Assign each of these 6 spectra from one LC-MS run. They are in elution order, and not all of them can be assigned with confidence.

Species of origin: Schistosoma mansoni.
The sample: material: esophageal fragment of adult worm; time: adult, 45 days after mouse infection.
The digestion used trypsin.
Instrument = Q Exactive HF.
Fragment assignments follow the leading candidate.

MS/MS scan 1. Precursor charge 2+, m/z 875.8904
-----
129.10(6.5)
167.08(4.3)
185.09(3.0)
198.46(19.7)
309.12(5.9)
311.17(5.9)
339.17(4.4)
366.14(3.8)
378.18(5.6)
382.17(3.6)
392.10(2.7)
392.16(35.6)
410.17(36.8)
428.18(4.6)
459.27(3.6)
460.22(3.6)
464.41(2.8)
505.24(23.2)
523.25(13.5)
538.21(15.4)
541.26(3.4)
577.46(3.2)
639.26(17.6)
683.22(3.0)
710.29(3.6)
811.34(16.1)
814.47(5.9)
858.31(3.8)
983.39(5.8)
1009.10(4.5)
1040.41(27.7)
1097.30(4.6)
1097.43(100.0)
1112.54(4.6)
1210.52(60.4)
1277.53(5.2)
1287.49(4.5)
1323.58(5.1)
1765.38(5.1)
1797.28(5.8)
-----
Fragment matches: y1-H2O 129.10 | b4-H2O 309.12 | y3 378.18 | internal C[Carbamidomethyl]C[Carbamidomethyl]A 392.10 | b5-H2O 410.17 | b5 428.18 | b6-H2O 523.25 | y4 538.21 | b6 541.26 | y5 639.26 | y6 710.29 | y7 811.34 | y9 983.39 | y10 1040.41 | y11 1097.43 | y12 1210.52
Peptide: N[Ammonia-loss]GATTIIGGGDTATC[Carbamidomethyl]C[Carbamidomethyl]AK
How sure: moderate, 70%
Not ruled out: something unlisted, very weak, 30%
Measured neutral mass: 1749.766 Da

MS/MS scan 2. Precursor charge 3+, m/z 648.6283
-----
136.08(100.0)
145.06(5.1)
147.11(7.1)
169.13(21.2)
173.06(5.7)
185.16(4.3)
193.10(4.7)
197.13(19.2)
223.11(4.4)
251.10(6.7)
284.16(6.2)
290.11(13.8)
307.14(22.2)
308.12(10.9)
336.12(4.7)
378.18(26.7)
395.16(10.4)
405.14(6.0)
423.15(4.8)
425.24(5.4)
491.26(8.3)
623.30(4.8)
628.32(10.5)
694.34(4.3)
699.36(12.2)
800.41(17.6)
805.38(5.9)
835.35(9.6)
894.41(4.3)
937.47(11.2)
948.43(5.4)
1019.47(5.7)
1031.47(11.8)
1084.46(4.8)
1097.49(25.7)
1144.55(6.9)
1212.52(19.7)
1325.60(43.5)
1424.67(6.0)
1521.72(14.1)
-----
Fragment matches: Imm-Y 136.08 | a2 145.06 | y1 147.11 | internal PV-CO 169.13 | b2 173.06 | internal PV 197.13 | internal YS-CO 223.11 | internal YS 251.10 | internal SPV 284.16 | y2-NH3 290.11 | y2 307.14 | a3 308.12 | b3 336.12 | y3 378.18 | a4 395.16 | b4-H2O 405.14 | b4 423.15 | internal PVLD 425.24 | y4 491.26 | y5 628.32 | y6 699.36 | y7 800.41 | y8 937.47 | y9 1097.49 | y10 1212.52 | y11 1325.60 | y12 1424.67 | y13 1521.72
Peptide: N[Deamidated]GYSPVLDC[Carbamidomethyl]HTAHIAC[Carbamidomethyl]K
How sure: strong, 95%
Not ruled out: none in contention
PTMs: deamidation on N1, carbamidomethylation on C9 and carbamidomethylation on C16 | Precursor error: -1.8 ppm | From protein: Elongation factor 1-alpha (G4VAD2) | Residues: 359-375 | Measured neutral mass: 1942.863 Da

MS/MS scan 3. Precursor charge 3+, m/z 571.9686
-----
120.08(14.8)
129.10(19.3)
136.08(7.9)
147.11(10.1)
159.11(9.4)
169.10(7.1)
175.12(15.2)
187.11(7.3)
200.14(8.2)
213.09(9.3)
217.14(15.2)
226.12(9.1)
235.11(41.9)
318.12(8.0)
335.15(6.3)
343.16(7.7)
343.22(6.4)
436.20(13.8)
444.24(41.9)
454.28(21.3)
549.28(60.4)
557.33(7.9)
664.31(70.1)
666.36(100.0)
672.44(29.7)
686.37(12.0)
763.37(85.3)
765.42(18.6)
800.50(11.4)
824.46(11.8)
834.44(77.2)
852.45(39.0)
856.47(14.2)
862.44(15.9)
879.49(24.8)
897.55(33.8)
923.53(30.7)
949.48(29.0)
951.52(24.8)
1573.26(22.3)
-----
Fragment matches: b2-NH3^2+ 120.08 | internal VS-CO 159.11 | internal VS-H2O 169.10 | y1 175.12 | internal VS 187.11 | internal PD 213.09 | y2-NH3 318.12 | y2 335.15 | y3 436.20 | b4 454.28 | y4 549.28 | y5 664.31 | b6 666.36 | y6 763.37 | b7 765.42 | a8 824.46 | b8-H2O 834.44 | b8 852.45 | y7 862.44 | a9 923.53 | y8 949.48 | b9 951.52
Peptide: RVPTPDVSVVDLTC[Carbamidomethyl]R
How sure: very strong, 99%
Not ruled out: none in contention
PTMs: carbamidomethylation on C14 | Precursor error: -2.3 ppm | Measured neutral mass: 1712.884 Da | Peptide ends: one end was not made by the enzyme

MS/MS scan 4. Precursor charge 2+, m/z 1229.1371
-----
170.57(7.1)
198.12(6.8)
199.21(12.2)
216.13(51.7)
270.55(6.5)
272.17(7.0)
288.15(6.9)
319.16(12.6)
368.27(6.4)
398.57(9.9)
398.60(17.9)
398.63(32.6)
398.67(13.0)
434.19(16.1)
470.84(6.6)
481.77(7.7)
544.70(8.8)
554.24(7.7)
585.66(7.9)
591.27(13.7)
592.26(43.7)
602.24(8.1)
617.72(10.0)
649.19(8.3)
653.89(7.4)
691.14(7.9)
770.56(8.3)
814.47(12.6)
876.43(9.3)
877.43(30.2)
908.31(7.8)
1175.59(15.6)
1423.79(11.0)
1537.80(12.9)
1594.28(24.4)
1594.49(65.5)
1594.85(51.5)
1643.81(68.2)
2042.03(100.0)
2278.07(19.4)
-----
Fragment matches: b3 288.15 | y3 319.16 | y4 434.19 | y6 592.26 | b8 814.47 | y9 877.43 | y12 1175.59 | y16 1643.81 | y20 2042.03
Peptide: SLSKPISTPEEIAQVATISAN[Deamidated]GDK
How sure: strong, 85%
Not ruled out: something unlisted, very weak, 15%
PTMs: deamidation on N21 | Precursor error: -2.0 ppm | Measured neutral mass: 2456.260 Da

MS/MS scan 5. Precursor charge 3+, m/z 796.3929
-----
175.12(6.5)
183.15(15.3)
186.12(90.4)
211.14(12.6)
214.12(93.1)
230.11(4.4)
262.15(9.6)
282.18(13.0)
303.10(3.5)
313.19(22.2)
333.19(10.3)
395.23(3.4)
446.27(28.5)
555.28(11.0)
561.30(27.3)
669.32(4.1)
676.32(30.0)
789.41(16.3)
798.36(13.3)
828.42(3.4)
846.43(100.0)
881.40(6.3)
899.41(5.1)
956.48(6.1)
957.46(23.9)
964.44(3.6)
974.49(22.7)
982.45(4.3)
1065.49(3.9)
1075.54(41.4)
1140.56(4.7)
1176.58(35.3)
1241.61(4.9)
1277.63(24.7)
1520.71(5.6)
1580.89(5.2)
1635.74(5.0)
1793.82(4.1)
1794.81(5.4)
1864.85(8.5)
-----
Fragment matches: y1 175.12 | internal PL-CO 183.15 | a2 186.12 | internal PL 211.14 | b2 214.12 | internal TQ 230.11 | y2 262.15 | internal PLA 282.18 | b3 313.19 | y3 333.19 | y4 446.27 | internal PLAGTD 555.28 | y5 561.30 | y6 676.32 | y7 789.41 | y8-H2O 828.42 | y8 846.43 | y9-H2O 956.48 | y9-NH3 957.46 | y9 974.49 | y10 1075.54 | y11 1176.58 | y12 1277.63 | y14 1520.71 | y15 1635.74 | y17 1793.82 | y18 1864.85
Peptide: [Carbamidomethyl]-GVVPLAGTDNETTTQGLDDLASR
How sure: weak, 60%
Not ruled out: something unlisted, weak, 40%
Measured neutral mass: 2386.157 Da

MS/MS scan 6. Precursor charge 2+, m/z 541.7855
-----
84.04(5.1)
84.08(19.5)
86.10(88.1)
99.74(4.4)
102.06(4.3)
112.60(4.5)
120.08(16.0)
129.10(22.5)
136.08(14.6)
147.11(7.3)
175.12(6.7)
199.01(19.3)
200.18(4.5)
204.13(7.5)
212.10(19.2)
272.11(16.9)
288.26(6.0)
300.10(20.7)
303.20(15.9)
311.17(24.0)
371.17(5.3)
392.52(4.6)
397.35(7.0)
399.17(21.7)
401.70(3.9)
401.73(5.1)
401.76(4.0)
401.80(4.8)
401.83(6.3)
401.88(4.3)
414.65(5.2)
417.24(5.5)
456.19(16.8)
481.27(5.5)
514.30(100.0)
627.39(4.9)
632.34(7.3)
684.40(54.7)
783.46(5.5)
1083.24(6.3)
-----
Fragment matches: Imm-K-NH3 84.08 | Imm-L/I 86.10 | y1-H2O 129.10 | y1 147.11 | y2 204.13 | internal PN 212.10 | a3 272.11 | b3 300.10 | y3 303.20 | internal PNV 311.17 | a4 371.17 | b4 399.17 | y4 417.24 | b5 456.19 | y5 514.30 | y6 627.39 | y7 684.40 | y8 783.46
Peptide: C[Pyro-carbamidomethyl]GVVGLPNVGK
How sure: moderate, 70%
Not ruled out: something unlisted, very weak, 30%
Measured neutral mass: 1081.556 Da